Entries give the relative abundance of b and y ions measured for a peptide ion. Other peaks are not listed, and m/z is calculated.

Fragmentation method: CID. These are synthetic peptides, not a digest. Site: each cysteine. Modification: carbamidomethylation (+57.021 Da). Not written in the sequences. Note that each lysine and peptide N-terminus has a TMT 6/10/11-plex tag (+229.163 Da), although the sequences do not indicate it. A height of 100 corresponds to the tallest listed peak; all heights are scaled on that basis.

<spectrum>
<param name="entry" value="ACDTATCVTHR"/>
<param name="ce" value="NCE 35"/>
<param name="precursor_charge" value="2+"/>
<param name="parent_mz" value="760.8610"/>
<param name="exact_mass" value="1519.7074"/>
<mzs>301.207 312.178 413.226 461.238 512.294 530.746 576.265 610.761 672.325 673.805 677.313 748.350 773.372 844.409 849.397 945.457 1009.428 1060.484 1108.496 1209.544 1220.515 1346.603</mzs>
<intensities>8 3 4 7 4 2 100 3 8 9 8 6 8 6 8 91 5 11 13 13 16 12</intensities>
<ion>"b1" "y2" "y3" "b2" "y4" "y9 2+" "b3" "y10 2+" "y5" "b10 2+" "b4" "b5" "y6" "y7" "b6" "y8" "b7" "y9" "b8" "b9" "y10" "b10"</ion>
</spectrum>

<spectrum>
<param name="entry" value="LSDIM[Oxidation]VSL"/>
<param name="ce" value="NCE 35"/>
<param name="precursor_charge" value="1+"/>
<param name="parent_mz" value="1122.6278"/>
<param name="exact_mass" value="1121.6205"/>
<mzs>343.254 430.286 545.313 658.397 805.433 904.501 991.533</mzs>
<intensities>6 8 100 64 67 88 54</intensities>
<ion>"b1" "b2" "b3" "b4" "b5" "b6" "b7"</ion>
</spectrum>

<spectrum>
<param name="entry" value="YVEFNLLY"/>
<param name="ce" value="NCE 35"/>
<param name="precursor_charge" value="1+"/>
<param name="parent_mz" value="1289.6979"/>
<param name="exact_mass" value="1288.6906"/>
<mzs>393.234 492.302 621.345 768.413 882.456 995.540 1108.624</mzs>
<intensities>3 7 18 14 49 89 100</intensities>
<ion>"b1" "b2" "b3" "b4" "b5" "b6" "b7"</ion>
</spectrum>

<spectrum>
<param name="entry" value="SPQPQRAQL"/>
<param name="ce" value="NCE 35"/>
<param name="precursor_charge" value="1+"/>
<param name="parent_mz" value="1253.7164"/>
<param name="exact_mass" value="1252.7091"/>
<mzs>414.255 487.299 542.314 615.357 712.410 767.425 840.469 923.526 937.521 994.563 1122.622</mzs>
<intensities>1 5 63 4 51 20 1 77 100 36 82</intensities>
<ion>"b2" "y4" "b3" "y5" "y6" "b5" "y7" "b6" "y8" "b7" "b8"</ion>
</spectrum>

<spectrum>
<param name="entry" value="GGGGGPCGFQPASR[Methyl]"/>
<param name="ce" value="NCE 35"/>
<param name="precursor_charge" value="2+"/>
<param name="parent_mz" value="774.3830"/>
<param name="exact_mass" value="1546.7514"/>
<mzs>287.192 344.213 401.235 444.257 458.256 515.278 517.248 545.759 572.315 602.780 612.330 719.383 829.382 936.436 976.451 1033.488 1090.510 1104.509 1147.531 1204.553 1261.574 1272.599 1359.631</mzs>
<intensities>4 8 9 42 17 25 4 1 12 5 4 15 18 5 31 23 7 100 6 5 7 9 13</intensities>
<ion>"b1" "b2" "b3" "y4" "b4" "b5" "y9 2+" "y10 2+" "y5" "y12 2+" "b6" "y6" "b8" "y8" "b9" "y9" "y10" "b10" "y11" "y12" "y13" "b12" "b13"</ion>
</spectrum>